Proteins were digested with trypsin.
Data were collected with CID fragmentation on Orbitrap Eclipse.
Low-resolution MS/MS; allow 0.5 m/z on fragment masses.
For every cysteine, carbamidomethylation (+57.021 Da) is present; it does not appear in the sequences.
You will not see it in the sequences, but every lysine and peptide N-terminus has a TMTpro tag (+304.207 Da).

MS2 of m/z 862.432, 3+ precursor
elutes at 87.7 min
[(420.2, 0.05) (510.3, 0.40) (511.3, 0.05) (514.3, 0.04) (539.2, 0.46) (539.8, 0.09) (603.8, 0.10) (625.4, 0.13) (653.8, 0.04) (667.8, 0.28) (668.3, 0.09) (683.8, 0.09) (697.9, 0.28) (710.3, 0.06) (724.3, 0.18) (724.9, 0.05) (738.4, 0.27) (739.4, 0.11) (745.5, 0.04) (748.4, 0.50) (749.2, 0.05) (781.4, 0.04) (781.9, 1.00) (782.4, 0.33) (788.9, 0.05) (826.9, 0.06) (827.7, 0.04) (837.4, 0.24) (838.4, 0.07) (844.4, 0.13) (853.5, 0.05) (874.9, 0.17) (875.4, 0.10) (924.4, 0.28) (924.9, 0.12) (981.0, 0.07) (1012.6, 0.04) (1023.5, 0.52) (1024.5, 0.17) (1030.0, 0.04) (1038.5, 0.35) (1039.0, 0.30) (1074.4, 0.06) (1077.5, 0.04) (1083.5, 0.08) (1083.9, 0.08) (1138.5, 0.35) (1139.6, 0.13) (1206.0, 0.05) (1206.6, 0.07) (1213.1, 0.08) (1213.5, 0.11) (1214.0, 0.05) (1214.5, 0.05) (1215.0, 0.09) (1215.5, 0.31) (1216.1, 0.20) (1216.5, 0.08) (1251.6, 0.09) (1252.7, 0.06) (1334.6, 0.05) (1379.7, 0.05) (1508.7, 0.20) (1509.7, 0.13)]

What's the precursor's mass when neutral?
The value is 2584.274 Da, the product of (m/z − 1.00728) and 3.

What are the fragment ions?
y4	510.3
y5 +D	625.4
y6 +I	738.4
y7 +V	837.4
y8 +W	1023.5
y9 +D	1138.5
y10 +I	1251.6
y11 +Q	1379.7
y12 +E	1508.7
y18^2	1083.5
b1 +D	420.2
b7	1077.5
b7^2	539.2
b8 +E	1206.6
b8^2	603.8
b9 +Q	1334.6
b9^2	667.8
b10^2 +I	724.3
b11^2 +D	781.9
b12^2 +W	874.9
b13^2 +V	924.4
b14^2 +I	981.0
b15^2 +D	1038.5
b18^2 +AYT	1206.0
y4 iso1	511.3
y6 iso1	739.4
y7 iso1	838.4
y8 iso1	1024.5
y9 iso1	1139.6
y10 iso1	1252.7
y12 iso1	1509.7

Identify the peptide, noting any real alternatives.
DRGELSDEQIDWVIDAYTR [99%]